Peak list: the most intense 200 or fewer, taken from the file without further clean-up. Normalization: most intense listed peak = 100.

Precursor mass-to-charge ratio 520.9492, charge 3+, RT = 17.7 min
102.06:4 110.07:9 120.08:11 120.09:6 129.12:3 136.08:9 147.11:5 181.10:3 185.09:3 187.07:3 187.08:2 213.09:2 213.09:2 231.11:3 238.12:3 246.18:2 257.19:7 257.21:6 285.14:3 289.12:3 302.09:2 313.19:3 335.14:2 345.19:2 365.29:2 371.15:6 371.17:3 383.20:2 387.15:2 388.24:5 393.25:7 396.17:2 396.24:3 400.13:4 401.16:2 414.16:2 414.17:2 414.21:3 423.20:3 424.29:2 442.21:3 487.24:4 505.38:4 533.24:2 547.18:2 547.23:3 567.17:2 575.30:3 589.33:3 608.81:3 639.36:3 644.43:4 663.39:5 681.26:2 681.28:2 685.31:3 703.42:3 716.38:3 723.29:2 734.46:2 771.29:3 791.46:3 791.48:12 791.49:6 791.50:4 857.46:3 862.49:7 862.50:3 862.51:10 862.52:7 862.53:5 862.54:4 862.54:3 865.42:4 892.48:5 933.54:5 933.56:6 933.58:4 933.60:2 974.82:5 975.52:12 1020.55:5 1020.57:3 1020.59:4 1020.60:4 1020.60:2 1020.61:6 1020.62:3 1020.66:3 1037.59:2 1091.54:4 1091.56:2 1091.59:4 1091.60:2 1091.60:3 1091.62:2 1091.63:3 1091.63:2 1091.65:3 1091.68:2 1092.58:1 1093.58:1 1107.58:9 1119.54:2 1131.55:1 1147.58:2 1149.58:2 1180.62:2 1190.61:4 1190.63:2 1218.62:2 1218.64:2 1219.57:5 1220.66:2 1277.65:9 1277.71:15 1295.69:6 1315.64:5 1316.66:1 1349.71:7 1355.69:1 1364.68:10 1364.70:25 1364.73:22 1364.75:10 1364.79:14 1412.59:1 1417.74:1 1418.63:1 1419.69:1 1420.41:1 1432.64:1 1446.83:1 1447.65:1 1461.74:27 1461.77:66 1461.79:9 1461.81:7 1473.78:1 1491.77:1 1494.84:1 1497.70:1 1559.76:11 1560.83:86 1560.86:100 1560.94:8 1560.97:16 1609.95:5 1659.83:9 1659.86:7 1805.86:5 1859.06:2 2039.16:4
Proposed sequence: VPSGEASAAFERLVK
Posterior probability: 0.99
Not ruled out: n/a
Modifications: none
Theoretical neutral mass: 1559.8308 Da
Intensity explained: 27%
Bond coverage: 11 of 14
Matched peaks: 1560.83: p; 1461.77: y14; 1364.73: y13; 1277.71: y12; 791.48: y6; 120.08: immonium F; 862.52: y7; 933.56: y8; 147.11: y1; 1020.59: y9; 1091.63: y10; 396.24: y6^2; 246.18: y2; 1220.66: y11

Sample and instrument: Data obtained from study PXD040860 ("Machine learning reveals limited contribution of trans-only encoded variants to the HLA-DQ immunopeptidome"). The sample analysed here came from Homo sapiens. Recorded for this sample: run type: fraction series; strain: IHW09072; material: HLA-homozygous B lymphoblastoid cells; medium: RPMI with 15% fetal bovine serum and sodium pyruvate; extract: HLA-DQ-bound peptides (SPVL3 antibody affinity eluate); fraction: RP-HPLC fraction 22. Sample preparation did not include digestion with a protease. Which instrument? TripleTOF 5600.